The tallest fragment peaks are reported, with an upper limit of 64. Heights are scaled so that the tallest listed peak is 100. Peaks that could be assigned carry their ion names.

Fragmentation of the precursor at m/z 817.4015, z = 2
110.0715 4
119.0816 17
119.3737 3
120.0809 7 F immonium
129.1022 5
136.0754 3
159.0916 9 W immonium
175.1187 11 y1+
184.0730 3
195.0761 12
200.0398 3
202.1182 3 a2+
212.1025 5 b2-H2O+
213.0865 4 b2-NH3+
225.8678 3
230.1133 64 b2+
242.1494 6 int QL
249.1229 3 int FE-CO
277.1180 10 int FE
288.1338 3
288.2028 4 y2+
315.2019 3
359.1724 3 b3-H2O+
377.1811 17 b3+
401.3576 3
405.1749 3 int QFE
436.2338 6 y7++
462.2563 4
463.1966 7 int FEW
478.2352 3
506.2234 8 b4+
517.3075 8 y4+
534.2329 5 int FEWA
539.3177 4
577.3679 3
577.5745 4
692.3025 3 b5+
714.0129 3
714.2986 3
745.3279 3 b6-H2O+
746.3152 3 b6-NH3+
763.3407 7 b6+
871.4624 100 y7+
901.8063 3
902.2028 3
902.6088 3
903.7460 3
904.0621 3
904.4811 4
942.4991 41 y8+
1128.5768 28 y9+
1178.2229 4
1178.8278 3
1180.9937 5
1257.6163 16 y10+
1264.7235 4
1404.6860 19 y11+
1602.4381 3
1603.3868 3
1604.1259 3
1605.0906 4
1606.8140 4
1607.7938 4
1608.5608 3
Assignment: TQFEWAPQETQLR
Est. probability: 0.99
Elemental formula: C73H108N20O23
Theoretical neutral mass: 1632.7896 Da
Mass error: -0.7 ppm
Source protein: alpha-1,3-glucan synthase (A0A0F7SRN7)
Protein's organism: Phaffia rhodozyma
Neutral mass: 1632.788 Da

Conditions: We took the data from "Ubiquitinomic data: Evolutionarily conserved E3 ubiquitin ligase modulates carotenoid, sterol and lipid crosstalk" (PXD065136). The sample originates from Phaffia rhodozyma. Conditions of this sample: strain: CBS 6938; material: cells; time: 12 h culture; extract: K-ε-GG ubiquitin remnant peptide enrichment. Protease: trypsin. Spectra were recorded on Q Exactive HF-X using HCD fragmentation.